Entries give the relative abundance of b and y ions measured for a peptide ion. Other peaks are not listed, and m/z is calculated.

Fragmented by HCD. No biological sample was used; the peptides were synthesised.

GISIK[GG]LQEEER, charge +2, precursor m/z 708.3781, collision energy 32
171.113 15 b2
175.119 10 y1
258.145 25 b3
304.162 15 y2
371.229 2 b4
433.204 13 y3
523.267 34 y7++
562.247 24 y4
579.809 17 y8++
613.367 8 b5
623.325 14 y9++
679.867 3 y10++
690.305 53 y5
726.451 4 b6
803.389 100 y6
1045.527 76 y7
1158.611 11 y8
1245.643 26 y9

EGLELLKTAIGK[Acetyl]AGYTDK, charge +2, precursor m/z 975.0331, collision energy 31
147.113 18 y1
300.155 52 b3
363.187 36 y3
429.198 48 b4
542.282 47 b5
583.272 19 y5
647.854 15 y12++
654.309 35 y6
655.366 13 b6
824.415 15 y7
881.436 86 y8
910.512 13 y17++
955.546 10 b9
994.520 46 y9
1065.557 42 y10
1068.630 15 b10
1166.605 100 y11
1294.700 98 y12
1407.784 41 y13

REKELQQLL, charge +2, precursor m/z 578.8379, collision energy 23
132.102 2 y1
245.186 7 y2
286.151 3 b2
373.245 5 y3
392.719 2 b6++
414.246 3 b3
456.749 25 b7++
501.303 2 y4
513.291 100 b8++
543.289 5 b4
614.387 1 y5
656.373 7 b5
784.431 17 b6
912.490 9 b7